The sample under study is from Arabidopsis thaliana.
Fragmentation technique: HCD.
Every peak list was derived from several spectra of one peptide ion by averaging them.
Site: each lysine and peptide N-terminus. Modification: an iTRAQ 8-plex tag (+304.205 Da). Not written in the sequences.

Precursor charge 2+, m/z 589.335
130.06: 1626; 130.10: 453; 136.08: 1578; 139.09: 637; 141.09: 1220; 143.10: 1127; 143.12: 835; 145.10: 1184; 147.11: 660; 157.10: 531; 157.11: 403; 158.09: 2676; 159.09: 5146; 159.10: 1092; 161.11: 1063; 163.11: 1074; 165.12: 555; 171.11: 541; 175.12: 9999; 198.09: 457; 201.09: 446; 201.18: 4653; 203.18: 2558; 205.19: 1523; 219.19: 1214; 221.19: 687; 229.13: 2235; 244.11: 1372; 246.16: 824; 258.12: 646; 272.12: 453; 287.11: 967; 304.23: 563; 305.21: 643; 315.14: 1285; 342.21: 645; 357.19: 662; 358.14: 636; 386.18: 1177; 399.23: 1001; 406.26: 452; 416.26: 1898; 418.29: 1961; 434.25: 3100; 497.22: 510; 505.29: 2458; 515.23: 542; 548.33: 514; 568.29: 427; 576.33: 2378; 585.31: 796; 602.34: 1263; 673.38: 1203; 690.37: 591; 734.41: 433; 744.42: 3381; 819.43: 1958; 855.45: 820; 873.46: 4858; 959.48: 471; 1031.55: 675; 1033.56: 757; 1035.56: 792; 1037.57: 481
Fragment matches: 175.12 is y1, 246.16 is y2, 416.26 is y4, 602.34 is y5, 673.38 is y6, 744.42 is y7, 434.25 is b1, 505.29 is b2, 576.33 is b3, 819.43 is b5, 157.11 is y1-18, 158.09 is y1-17, 229.13 is y2-17, 342.21 is y3-17, 399.23 is y4-17, 585.31 is y5-17, 406.26 is a1, 548.33 is a3, 143.12 is int(GL-28), 171.11 is int(GL), 244.11 is int(WG), 258.12 is int(AW), 315.14 is int(AWG), 357.19 is int(WGL), 386.18 is int(AAWG), 159.09 is immonium W, 305.21 is tag ion
Candidate peptides:
1) EAAWGLAR: 99%
Calculated mass: 1176.6558 Da; Explained intensity: 55%; Order not shown by the fragments: none